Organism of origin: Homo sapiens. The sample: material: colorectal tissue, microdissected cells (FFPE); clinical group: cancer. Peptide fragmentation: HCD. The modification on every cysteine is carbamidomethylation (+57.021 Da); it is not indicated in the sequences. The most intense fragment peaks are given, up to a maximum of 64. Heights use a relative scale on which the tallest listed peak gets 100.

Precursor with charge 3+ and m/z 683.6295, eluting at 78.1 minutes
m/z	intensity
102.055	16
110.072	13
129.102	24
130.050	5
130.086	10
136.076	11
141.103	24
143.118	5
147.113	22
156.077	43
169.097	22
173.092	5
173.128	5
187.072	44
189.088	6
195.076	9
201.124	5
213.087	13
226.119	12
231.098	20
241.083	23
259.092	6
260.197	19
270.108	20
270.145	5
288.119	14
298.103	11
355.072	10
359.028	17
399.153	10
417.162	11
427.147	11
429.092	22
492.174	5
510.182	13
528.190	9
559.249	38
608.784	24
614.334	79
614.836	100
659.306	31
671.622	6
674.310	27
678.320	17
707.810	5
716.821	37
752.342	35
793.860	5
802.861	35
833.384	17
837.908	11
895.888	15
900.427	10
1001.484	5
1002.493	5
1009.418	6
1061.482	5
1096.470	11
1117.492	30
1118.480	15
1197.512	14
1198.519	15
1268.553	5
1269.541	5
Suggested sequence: EEGETADTVGCCSLRVEH
Assignment confidence: 99%
PTMs: only the fixed ones | Monoisotopic mass: 2047.8575 Da | Explained intensity: 39% | Source protein: DNA topoisomerase 1 (TOP1, P11387) | Protein positions: 494-511
Assigned peaks:
102.055	16	a1
110.072	13	Imm-H
129.102	24	?
130.050	5	?
130.086	10	?
136.076	11	?
141.103	24	?
143.118	5	?
147.113	22	?
156.077	43	y1
169.097	22	?
173.092	5	?
173.128	5	?
187.072	44	?
189.088	6	?
195.076	9	?
201.124	5	?
213.087	13	?
226.119	12	?
231.098	20	a2
241.083	23	b2-18
259.092	6	b2
260.197	19	?
270.108	20	?
270.145	5	?
288.119	14	a3
298.103	11	b3-18
355.072	10	?
359.028	17	?
399.153	10	?
417.162	11	EGET internal
427.147	11	b4-18
429.092	22	?
492.174	5	?
510.182	13	?
528.190	9	b5-18
559.249	38	y9^2+
608.784	24	y10^2+
614.334	79	?
614.836	100	?
659.306	31	y11^2+
671.622	6	?
674.310	27	?
678.320	17	?
707.810	5	y12-18^2+
716.821	37	y12^2+
752.342	35	y13^2+
793.860	5	y14-18^2+
802.861	35	y14^2+
833.384	17	?
837.908	11	?
895.888	15	y16^2+
900.427	10	y7
1001.484	5	?
1002.493	5	?
1009.418	6	?
1061.482	5	?
1096.470	11	?
1117.492	30	y9
1118.480	15	?
1197.512	14	?
1198.519	15	?
1268.553	5	?
1269.541	5	?